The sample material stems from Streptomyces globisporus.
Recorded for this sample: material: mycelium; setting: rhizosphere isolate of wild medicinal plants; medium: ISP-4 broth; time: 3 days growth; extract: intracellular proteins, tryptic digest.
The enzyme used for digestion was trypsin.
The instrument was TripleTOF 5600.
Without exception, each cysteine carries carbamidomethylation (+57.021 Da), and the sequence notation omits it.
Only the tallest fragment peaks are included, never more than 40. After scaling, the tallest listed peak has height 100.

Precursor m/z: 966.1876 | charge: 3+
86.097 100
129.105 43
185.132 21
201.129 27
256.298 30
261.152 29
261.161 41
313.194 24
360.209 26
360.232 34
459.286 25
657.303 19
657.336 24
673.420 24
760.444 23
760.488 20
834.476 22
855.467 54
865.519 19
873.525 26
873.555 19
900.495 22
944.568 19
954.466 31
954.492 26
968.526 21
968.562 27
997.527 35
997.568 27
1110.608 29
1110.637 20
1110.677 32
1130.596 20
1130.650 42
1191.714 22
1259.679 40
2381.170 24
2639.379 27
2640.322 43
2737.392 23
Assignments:
261.15 y2
459.29 y4
673.42 y6
760.44 y7
873.56 y8
944.57 y9
1130.65 y11
1259.68 y12
997.57 b9
1110.64 b10
657.30 b6-17
86.10 immonium L/I
Ranking: {"(carb)-VMQSGKPLLIIAEDVEGEALSTLVVNK": "30%"}